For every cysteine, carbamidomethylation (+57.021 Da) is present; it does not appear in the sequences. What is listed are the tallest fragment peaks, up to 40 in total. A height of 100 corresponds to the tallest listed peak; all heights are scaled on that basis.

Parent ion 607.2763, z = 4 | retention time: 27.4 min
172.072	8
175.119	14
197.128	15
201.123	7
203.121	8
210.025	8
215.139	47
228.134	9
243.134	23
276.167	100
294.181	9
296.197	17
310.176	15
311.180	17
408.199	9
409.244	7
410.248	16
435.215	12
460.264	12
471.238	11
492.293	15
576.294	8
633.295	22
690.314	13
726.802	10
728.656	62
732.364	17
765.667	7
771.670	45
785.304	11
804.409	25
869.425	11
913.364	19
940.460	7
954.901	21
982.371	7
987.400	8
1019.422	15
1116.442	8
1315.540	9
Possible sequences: {"IEDASRPETDDEQAHVNQDTR": "90%"}
Modifications: none; Formula: C96H152N32O42; Error: +0.8 ppm; Matched intensity: 53%; Cleavages seen: 9 of 20; Taxon: Porites lobata; Cleavage: one end was not made by the enzyme; Order not shown by the fragments: A4-Q13, N17-D19
Assignments: 175.12 -> y1, 215.14 -> a2, 243.13 -> b2, 276.17 -> y2, 435.22 -> y7++, 633.30 -> y5, 690.31 -> y18+++, 728.66 -> y19+++, 732.36 -> y6, 771.67 -> y20+++, 869.43 -> y7, 940.46 -> y8

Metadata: Sample species: Porites lobata. The sample: material: coral fragment; extract: host S9 post-mitochondrial protein fraction, tryptic digest. The proteins underwent trypsin digestion. These are HCD spectra acquired on Q Exactive.